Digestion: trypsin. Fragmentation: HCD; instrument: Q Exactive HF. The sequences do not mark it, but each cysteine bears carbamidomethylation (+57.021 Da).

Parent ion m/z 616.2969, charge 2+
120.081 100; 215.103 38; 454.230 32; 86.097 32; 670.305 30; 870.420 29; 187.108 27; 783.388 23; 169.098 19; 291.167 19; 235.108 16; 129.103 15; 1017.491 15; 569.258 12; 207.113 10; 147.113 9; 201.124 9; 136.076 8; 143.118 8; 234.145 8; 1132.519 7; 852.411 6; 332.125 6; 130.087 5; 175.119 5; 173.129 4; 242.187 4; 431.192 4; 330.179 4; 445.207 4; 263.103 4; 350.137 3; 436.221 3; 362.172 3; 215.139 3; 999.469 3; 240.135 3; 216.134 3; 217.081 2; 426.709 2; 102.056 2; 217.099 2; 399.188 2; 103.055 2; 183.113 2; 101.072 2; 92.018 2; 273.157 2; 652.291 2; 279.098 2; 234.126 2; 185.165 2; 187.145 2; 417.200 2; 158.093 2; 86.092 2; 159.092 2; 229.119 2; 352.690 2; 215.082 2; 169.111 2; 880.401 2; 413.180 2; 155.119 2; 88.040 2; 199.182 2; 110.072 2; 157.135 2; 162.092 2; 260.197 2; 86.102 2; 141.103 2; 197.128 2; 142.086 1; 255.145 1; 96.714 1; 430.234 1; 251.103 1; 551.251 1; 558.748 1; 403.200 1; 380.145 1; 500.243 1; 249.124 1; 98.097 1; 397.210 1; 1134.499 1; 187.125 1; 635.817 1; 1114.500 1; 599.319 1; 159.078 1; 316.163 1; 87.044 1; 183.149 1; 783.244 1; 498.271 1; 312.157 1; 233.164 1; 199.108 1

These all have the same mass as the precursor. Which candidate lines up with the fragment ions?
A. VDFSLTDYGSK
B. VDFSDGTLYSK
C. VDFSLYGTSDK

A, sequence VDFSLTDYGSK.

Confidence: 0.99
Peak identities: [(147.113, "y1 +K"), (234.145, "y2 +S"), (291.167, "y3 +G"), (454.230, "y4 +Y"), (569.258, "y5 +D"), (670.305, "y6 +T"), (783.388, "y7 +L"), (870.420, "y8 +S"), (1017.491, "y9 +F"), (1132.519, "y10 +D"), (215.103, "b2 +VD"), (362.172, "b3 +F"), (129.103, "y1-H2O"), (130.087, "y1-NH3"), (216.134, "y2-H2O"), (273.157, "y3-H2O"), (436.221, "y4-H2O"), (551.251, "y5-H2O"), (652.291, "y6-H2O"), (852.411, "y8-H2O"), (426.709, "y8-H2O^2"), (500.243, "y9-H2O^2"), (1114.500, "y10-H2O"), (431.192, "b4-H2O"), (187.108, "a2"), (173.129, "int(SL-CO)"), (183.113, "int(SL-H2O)"), (187.145, "int(LT-CO)"), (197.128, "int(LT-H2O)"), (201.124, "int(SL)"), (207.113, "int(FS-CO)"), (215.139, "int(LT)"), (217.081, "int(TD)"), (217.099, "int(FS-H2O)"), (235.108, "int(FS)"), (251.103, "int(DY-CO)"), (263.103, "int(DF)"), (279.098, "int(DY)"), (332.125, "int(DFS-H2O)"), (350.137, "int(DFS)"), (380.145, "int(TDY)"), (417.200, "int(SLTD)"), (86.097, "Imm-L/I"), (88.040, "Imm-D"), (120.081, "Imm-F"), (136.076, "Imm-Y")]